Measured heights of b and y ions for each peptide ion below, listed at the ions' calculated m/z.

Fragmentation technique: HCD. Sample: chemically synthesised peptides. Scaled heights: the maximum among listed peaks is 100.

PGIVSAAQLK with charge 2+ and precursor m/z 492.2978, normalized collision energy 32
147.113 21 y1
155.081 100 b2
260.197 13 y2
268.166 78 b3
358.719 1 y7^2
367.234 18 b4
388.255 8 y3
454.266 3 b5
459.293 12 y4
525.303 5 b6
530.330 16 y5
596.340 5 b7
617.362 77 y6
716.430 69 y7
724.399 6 b8
829.514 17 y8
886.536 47 y9

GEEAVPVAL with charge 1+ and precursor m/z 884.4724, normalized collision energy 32
132.102 1 y1
187.071 29 b2
203.139 9 y2
302.207 4 y3
316.114 26 b3
387.151 52 b4
399.260 100 y4
486.219 10 b5
498.329 4 y5
583.272 7 b6
682.341 2 b7
753.378 2 b8

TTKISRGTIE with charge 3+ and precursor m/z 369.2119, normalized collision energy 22
148.060 100 y1
203.103 17 b2
261.145 2 y2
331.198 1 b3
344.211 1 b6^2
372.722 4 b7^2
388.219 1 y7^2
423.246 60 b8^2
444.282 5 b4
452.267 3 y8^2
479.788 47 b9^2
502.790 4 y9^2
575.315 1 y5
662.347 1 y6
687.415 1 b6
744.436 1 b7
775.431 1 y7
845.484 8 b8

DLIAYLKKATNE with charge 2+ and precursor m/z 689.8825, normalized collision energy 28
148.060 2 y1
229.118 19 b2
262.103 3 y2
342.202 15 b3
363.151 1 y3
402.235 1 y7^2
413.239 9 b4
434.188 1 y4
483.766 3 y8^2
519.285 10 y9^2
559.334 1 b10^2
562.283 5 y5
575.827 13 y10^2
616.356 2 b11^2
632.369 3 y11^2
689.387 3 b6
690.378 100 y6
803.462 8 y7
945.577 1 b8
966.525 10 y8
1016.614 1 b9
1037.563 12 y9
1117.662 1 b10
1150.647 2 y10